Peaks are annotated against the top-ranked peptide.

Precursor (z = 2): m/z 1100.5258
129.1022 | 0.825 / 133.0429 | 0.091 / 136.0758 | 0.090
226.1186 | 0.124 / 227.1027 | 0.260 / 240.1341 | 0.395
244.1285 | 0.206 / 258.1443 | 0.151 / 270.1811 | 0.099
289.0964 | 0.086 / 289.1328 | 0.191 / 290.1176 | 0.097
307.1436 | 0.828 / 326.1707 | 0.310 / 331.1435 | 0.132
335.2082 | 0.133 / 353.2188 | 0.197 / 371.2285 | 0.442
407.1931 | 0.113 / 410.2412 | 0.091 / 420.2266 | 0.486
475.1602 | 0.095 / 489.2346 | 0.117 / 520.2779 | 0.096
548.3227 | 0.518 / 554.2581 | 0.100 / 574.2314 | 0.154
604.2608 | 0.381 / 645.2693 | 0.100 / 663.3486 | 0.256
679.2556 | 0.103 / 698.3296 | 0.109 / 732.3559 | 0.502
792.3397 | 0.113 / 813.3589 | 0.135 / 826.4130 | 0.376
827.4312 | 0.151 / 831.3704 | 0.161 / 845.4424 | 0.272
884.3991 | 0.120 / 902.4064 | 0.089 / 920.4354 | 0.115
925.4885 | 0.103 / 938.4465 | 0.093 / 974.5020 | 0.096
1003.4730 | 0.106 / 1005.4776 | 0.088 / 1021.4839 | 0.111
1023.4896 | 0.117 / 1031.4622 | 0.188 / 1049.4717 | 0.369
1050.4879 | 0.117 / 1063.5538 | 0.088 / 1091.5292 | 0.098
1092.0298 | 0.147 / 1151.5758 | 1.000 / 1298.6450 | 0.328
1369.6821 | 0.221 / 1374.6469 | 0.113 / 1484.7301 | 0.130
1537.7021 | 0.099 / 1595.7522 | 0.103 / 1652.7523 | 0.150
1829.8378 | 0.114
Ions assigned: 307.1436: y2; 420.2266: y3; 548.3227: y4; 663.3486: y5; 826.4130: y6; 925.4885: y7; 1151.5758: y9; 1298.6450: y10; 1369.6821: y11; 1829.8378: y15; 258.1443: b2; 371.2285: b3; 831.3704: b7; 902.4064: b8; 1049.4717: b9; 1374.6469: b12; 1537.7021: b13; 129.1022: y1-H2O; 289.1328: y2-H2O; 290.1176: y2-NH3; 1595.7522: y13-NH3; 240.1341: b2-H2O; 353.2188: b3-H2O; 410.2412: b4-H2O; 698.3296: b6-H2O; 813.3589: b7-H2O; 884.3991: b8-H2O; 1031.4622: b9-H2O; 938.4465: b16-H2O 2+; 1021.4839: a9; 1091.5292: precursor-H2O 2+; 227.1027: int. PE; 244.1285: int. DK; 289.0964: int. C[Carbamidomethyl]Q; 326.1707: int. PEV; 331.1435: int. LGC[Carbamidomethyl]; 407.1931: int. YDK; 475.1602: int. C[Carbamidomethyl]QDA; 489.2346: int. PEVY; 520.2779: int. YDKI; 604.2608: int. PEVYD; 732.3559: int. PEVYDK; 133.0429: immonium C(cam); 136.0758: immonium Y; 1092.0298: precursor-H2O 2+ isotope
Best match: EKLGC[Carbamidomethyl]QDAFPEVYDKIC[Carbamidomethyl]K
ID confidence: 0.99
Modified residues: carbamidomethylation on C5 and carbamidomethylation on C17
Elemental formula: C96H150N24O31S2
Calculated mass: 2199.0340 Da
Precursor error: +1.4 ppm
Backbone bonds with an ion: 11 of 17
From protein: Delta(24)-sterol reductase (DHCR24, Q15392)
Residues: 495-512
Taxon: Homo sapiens
Neutral mass: 2199.037 Da
Residues whose order the peaks leave open: E1-K2, G4-D7, P10-E11, C17-K18

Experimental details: This sample is of Homo sapiens origin. The sample: clinical group: histologically normal; time: fetal; material: ovary; extract: basic reversed-phase peptide fractionation; method: basic reversed-phase fractionation, LTQ Orbitrap Elite; fraction: 05. Digestion was done with trypsin. Fragmentation was carried out by HCD.